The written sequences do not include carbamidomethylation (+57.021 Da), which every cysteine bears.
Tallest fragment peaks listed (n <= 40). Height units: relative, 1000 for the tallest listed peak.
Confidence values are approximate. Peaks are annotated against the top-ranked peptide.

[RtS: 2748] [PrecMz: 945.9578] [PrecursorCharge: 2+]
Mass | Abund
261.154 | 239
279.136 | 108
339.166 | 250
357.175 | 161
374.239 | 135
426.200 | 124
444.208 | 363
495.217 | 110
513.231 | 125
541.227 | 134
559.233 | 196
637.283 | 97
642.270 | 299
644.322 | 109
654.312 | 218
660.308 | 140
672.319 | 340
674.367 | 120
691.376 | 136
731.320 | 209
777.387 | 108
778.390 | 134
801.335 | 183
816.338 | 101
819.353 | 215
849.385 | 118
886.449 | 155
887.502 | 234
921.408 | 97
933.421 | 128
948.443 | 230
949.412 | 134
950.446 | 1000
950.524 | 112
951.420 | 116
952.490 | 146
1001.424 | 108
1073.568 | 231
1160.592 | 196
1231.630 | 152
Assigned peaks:
ion	m/z
y2	261.154
y3	374.239
y6	691.376
y8	887.502
y10	1073.568
y11	1160.592
y12	1231.630
b4	357.175
b5	444.208
b8	731.320
y13-17(2+)	672.319
b4-18	339.166
b5-18	426.200
b6-18	513.231
b7-18	642.270
Best hit: [+42.0106]-AATASSEASEGPVM[+15.9949]GLINK, probability 0.99
Chemical formula: C78H131N21O31S
Bond coverage: 9 of 18
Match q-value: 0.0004
Residues the ladder does not order: A1-A4, S6-E7, E10-G11, P12-V13, M14-L16, N18-K19

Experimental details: Derived from Arabidopsis thaliana. Recorded for this sample: extract: IgG bead affinity purification, in-gel tryptic digest. The digest was prepared with trypsin. Mass spectrometer used: maXis.